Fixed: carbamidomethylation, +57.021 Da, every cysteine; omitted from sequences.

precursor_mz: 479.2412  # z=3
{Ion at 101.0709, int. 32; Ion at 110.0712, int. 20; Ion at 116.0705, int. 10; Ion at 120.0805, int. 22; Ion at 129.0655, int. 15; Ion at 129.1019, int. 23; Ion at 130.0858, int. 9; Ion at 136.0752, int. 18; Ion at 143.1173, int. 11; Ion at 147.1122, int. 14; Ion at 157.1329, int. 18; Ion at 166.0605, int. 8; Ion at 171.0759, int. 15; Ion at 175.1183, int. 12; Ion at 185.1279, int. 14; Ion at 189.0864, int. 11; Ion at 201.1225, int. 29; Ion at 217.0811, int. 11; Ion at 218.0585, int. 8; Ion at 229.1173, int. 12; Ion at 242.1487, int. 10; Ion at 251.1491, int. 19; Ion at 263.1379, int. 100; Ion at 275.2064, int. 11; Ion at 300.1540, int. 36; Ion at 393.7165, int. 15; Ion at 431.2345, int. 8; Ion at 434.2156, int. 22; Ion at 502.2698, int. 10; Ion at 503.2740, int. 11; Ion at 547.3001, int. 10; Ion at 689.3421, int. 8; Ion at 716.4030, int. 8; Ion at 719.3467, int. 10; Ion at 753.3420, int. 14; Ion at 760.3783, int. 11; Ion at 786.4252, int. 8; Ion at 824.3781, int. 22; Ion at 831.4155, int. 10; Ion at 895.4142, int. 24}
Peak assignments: nothing assigned
Candidates: unidentified
Measured neutral mass: 1434.702 Da

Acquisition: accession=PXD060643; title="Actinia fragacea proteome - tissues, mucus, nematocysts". Sample source (organism): Actinia fragacea. Sample conditions: extract: SDT buffer protein extract, trypsin digest. Digestion of the proteins employed trypsin. MS instrument: Q Exactive HF | fragmentation: HCD.